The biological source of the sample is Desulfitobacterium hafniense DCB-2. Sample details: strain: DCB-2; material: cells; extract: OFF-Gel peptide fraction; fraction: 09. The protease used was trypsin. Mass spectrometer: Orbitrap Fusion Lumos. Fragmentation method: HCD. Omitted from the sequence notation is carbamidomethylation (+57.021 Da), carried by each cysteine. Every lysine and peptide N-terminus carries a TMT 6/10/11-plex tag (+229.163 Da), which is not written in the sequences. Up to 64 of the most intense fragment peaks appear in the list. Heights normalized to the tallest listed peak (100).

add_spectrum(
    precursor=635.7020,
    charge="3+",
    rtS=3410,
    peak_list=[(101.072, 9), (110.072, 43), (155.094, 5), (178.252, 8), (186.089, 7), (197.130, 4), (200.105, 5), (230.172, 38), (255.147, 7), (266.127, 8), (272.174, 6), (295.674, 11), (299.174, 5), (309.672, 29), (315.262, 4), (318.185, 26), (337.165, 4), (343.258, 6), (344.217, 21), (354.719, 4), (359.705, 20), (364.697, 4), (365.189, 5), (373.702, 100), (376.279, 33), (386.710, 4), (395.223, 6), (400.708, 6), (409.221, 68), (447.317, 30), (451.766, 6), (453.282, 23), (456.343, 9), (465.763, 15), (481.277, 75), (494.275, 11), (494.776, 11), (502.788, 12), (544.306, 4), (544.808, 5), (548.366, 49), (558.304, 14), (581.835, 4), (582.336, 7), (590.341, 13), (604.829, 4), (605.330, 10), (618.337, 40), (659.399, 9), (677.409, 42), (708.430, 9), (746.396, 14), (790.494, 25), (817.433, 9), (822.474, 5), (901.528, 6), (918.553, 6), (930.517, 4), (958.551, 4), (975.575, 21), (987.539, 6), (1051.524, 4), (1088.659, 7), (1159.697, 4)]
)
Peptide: NHHQALGQLETAK, 99%
Elemental formula: C77[13C]8H139N23[15N]2O24; Calculated mass: 1904.0634 Da; Mass error: +10.9 ppm; Bond coverage: 12 of 12; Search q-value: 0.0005; Protein match: Integron cassette protein domain-containing protein (Dhaf_3303, B8G2H1); Precursor neutral mass: 1904.084 Da; Residues the ladder does not order: none
Ions assigned:
- Q immonium, 101.072
- H immonium, 110.072
- int(GQ), 186.089
- int(QA), 200.105
- tag ion, 230.172
- int(HQ), 266.127
- int(LGQ), 299.174
- b(3)^2+, 309.672
- int(HQA), 337.165
- b(1), 344.217
- b(4)-18^2+, 364.697
- b(4)-17^2+, 365.189
- b(4)^2+, 373.702
- y(1), 376.279
- b(5)-17^2+, 400.708
- b(5)^2+, 409.221
- y(2), 447.317
- a(2), 453.282
- b(6)^2+, 465.763
- b(2), 481.277
- b(7)^2+, 494.275
- b(7)^2+ iso1, 494.776
- y(3), 548.366
- b(8)^2+, 558.304
- a(3), 590.341
- b(3), 618.337
- y(4)-18, 659.399
- y(4), 677.409
- b(4), 746.396
- y(5), 790.494
- b(5), 817.433
- y(6)-17, 901.528
- y(6), 918.553
- b(6), 930.517
- y(7)-17, 958.551
- y(7), 975.575
- b(7), 987.539
- y(8), 1088.659
- y(9), 1159.697